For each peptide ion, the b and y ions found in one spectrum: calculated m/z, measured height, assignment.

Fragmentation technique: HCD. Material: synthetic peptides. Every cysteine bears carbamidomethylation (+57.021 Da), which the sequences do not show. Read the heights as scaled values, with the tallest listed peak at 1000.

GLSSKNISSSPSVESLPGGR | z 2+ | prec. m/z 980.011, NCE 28
1259.623 | 1000 y13
386.215 | 956 y4
998.527 | 770 y10
700.399 | 555 b7
1172.591 | 347 y12
587.315 | 324 b6
1085.559 | 318 y11
1486.750 | 303 y15
961.495 | 273 b10
1372.707 | 265 y14
1373.691 | 260 b14
586.331 | 224 y6
894.958 | 210 y18++
715.373 | 189 y7
787.431 | 183 b8
473.272 | 176 b5
851.442 | 145 y17++
1573.807 | 143 b16
874.463 | 142 b9
499.299 | 113 y5
807.926 | 112 y16++
1244.648 | 90 b13
345.177 | 63 b4
901.474 | 60 y9
814.442 | 45 y8
171.113 | 42 b2
258.145 | 36 b3
175.119 | 36 y1
289.162 | 21 y3
951.500 | 18 y19++
1614.845 | 15 y16

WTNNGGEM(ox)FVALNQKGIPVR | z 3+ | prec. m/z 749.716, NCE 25
980.507 | 1000 y18++
866.464 | 528 y16++
1031.031 | 366 y19++
923.486 | 331 y17++
288.134 | 311 b2
837.953 | 263 y15++
548.335 | 240 y10++
744.921 | 178 y13++
371.240 | 171 y3
671.404 | 143 y12++
456.275 | 138 y8++
809.443 | 133 y14++
1037.015 | 111 b19++
516.220 | 103 b4
597.870 | 95 y11++
541.346 | 81 y5
1095.663 | 76 y10
512.817 | 53 y9++
573.242 | 50 b5
175.119 | 46 y1
911.542 | 46 y8
402.177 | 44 b3
669.441 | 39 y6

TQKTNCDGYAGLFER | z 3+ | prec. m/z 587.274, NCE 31
621.336 | 1000 y5
692.373 | 891 y6
451.230 | 340 y3
230.114 | 229 b2
175.119 | 192 y1
564.314 | 163 y4
912.457 | 152 y8
765.854 | 127 y13++
905.378 | 117 b8
855.436 | 106 y7
304.162 | 70 y2
424.682 | 56 b7++
1027.484 | 52 y9
453.193 | 52 b8++
282.661 | 35 y4++
573.299 | 32 b5
534.724 | 26 b9++
346.690 | 26 y6++
1068.442 | 24 b9
848.357 | 23 b7
459.256 | 21 b4
733.330 | 21 b6
358.208 | 17 b3
226.119 | 17 y3++
428.222 | 13 y7++
367.169 | 11 b6++
1402.606 | 11 y12
829.883 | 11 y14++
570.243 | 10 b10++
1196.500 | 9 b11
1187.515 | 9 y10
598.754 | 8 b11++
1301.558 | 7 y11
311.171 | 5 y5++
701.806 | 4 y12++

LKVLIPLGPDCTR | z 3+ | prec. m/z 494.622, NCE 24
458.221 | 1000 y8++
324.642 | 994 y5++
705.298 | 904 y6
353.153 | 824 y6++
332.741 | 534 b6++
648.277 | 475 y5
567.423 | 406 b5
551.224 | 175 y4
454.339 | 164 b4
664.476 | 161 b6
514.763 | 154 y9++
777.560 | 132 b7
818.383 | 116 y7
834.581 | 113 b8
436.197 | 111 y3
915.435 | 69 y8
242.186 | 62 b2
417.794 | 53 b8++
389.283 | 46 b7++
341.255 | 41 b3
276.167 | 19 y2
409.695 | 18 y7++
175.119 | 15 y1
284.215 | 13 b5++
684.887 | 10 y12++
276.116 | 6 y4++
620.840 | 2 y11++
1028.519 | 1 y9
218.602 | 1 y3++
227.673 | 1 b4++

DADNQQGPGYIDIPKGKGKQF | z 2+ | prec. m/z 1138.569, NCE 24
889.525 | 1000 y8
1002.609 | 612 y9
988.023 | 588 y18++
1081.055 | 377 y20++
992.000 | 348 b19++
1056.029 | 335 b20++
664.378 | 215 y6
479.261 | 179 y4
672.258 | 170 b6
1274.528 | 166 b12
1117.636 | 165 y10
729.280 | 142 b7
1045.537 | 139 y19++
544.200 | 129 b5
1387.612 | 104 b13
1046.417 | 95 b10
1159.501 | 85 b11
1230.720 | 76 y11
931.002 | 75 y17++
866.973 | 73 y16++
416.141 | 56 b4
607.356 | 47 y5
802.943 | 43 y15++
422.240 | 42 y3
294.145 | 41 y2
883.354 | 39 b9
1547.858 | 39 y14
792.473 | 25 y7
1604.880 | 24 y15

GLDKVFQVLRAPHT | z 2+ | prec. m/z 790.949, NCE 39
1068.595 | 1000 y9
513.303 | 579 b5
921.526 | 410 y8
1167.663 | 396 y10
354.177 | 311 y3
793.468 | 256 y7
171.113 | 248 b2
257.124 | 241 y2
694.399 | 222 y6
581.315 | 183 y5
286.140 | 138 b3
414.235 | 102 b4
425.214 | 90 y4
1156.684 | 74 b10
660.372 | 62 b6
887.499 | 49 b8
578.846 | 41 b10++
1410.785 | 39 y12
1295.758 | 34 y11
1227.721 | 34 b11
614.364 | 32 b11++
648.383 | 26 y11++
788.430 | 26 b7
120.066 | 20 y1
397.238 | 18 y7++

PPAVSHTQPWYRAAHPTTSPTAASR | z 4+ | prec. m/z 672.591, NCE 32
850.426 | 1000 b15++
602.326 | 704 y6
790.405 | 607 y8
494.757 | 413 y10++
689.358 | 360 y7
935.471 | 262 y17++
891.453 | 240 y9
864.102 | 230 y24+++
690.357 | 220 b7
301.666 | 194 y6++
175.119 | 194 y1
988.506 | 188 y10
667.003 | 183 b18+++
781.897 | 173 b14++
746.378 | 149 b13++
633.320 | 137 b17+++
818.416 | 131 b8
505.273 | 128 y5
838.416 | 103 b24+++
567.287 | 88 b15+++
793.905 | 79 y15++
446.230 | 73 y9++
1050.025 | 72 y19++
775.049 | 71 y21+++
195.113 | 70 b2
365.218 | 70 b4
999.501 | 64 y18++
409.711 | 60 b8++
404.225 | 58 y4
915.468 | 55 b9

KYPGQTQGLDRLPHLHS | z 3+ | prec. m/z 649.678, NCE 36
243.109 | 1000 y2
828.434 | 689 y15++
636.844 | 297 y11++
292.166 | 284 b2
779.908 | 185 y14++
590.305 | 176 y5
356.193 | 172 y3
106.050 | 169 y1
687.368 | 82 y12++
859.490 | 79 y7
909.966 | 76 y16++
1144.622 | 74 y10
751.397 | 63 y13++
493.252 | 62 y4
1272.681 | 59 y11
796.421 | 51 b14++
679.365 | 50 b12++
852.963 | 43 b15++
727.891 | 37 b13++
195.113 | 32 b3++
974.517 | 28 y8
703.389 | 24 y6
430.248 | 22 y7++
295.656 | 17 y5++

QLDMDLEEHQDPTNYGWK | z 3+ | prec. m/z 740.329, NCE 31
865.420 | 1000 y7
808.871 | 409 y13++
980.447 | 409 y8
989.418 | 378 y16++
147.113 | 322 y1
623.286 | 314 y10++
752.329 | 259 y12++
390.214 | 238 y3
553.277 | 214 y4
931.904 | 188 y15++
333.192 | 163 y2
1108.506 | 158 y9
687.807 | 155 y11++
433.214 | 76 y7++
242.150 | 75 b2
1245.565 | 61 y10
667.320 | 59 y5
1045.960 | 52 y17++
768.367 | 49 y6

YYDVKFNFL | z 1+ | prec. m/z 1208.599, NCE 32
442.161 | 1000 b3
327.134 | 240 b2
816.393 | 196 b6
668.377 | 110 y5
541.229 | 94 b4
767.445 | 46 y6
1077.504 | 37 b8
279.170 | 36 y2

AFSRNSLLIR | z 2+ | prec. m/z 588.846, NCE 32
175.119 | 1000 y1
889.489 | 521 b8
1002.573 | 346 b9
715.446 | 314 y6
776.405 | 243 b7
219.113 | 191 b2
601.403 | 143 y5
462.246 | 106 b4
288.203 | 104 y2
401.287 | 98 y3
479.793 | 90 y8++
514.371 | 65 y4
663.321 | 55 b6
576.289 | 53 b5
553.327 | 41 y9++
388.706 | 37 b7++
306.145 | 31 b3
436.277 | 29 y7++
445.248 | 26 b8++
332.164 | 17 b6++
501.790 | 14 b9++
958.579 | 11 y8

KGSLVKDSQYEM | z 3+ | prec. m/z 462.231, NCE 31
150.058 | 1000 y1
485.308 | 416 b5
386.240 | 135 b4
472.264 | 114 b9++
553.796 | 95 b10++
186.124 | 62 b2
408.235 | 60 b8++
943.521 | 58 b9
618.317 | 55 b11++
137.081 | 48 b3++
728.430 | 45 b7
279.101 | 45 y2
613.403 | 43 b6
815.462 | 36 b8
273.156 | 35 b3
364.719 | 24 b7++
1106.584 | 11 b10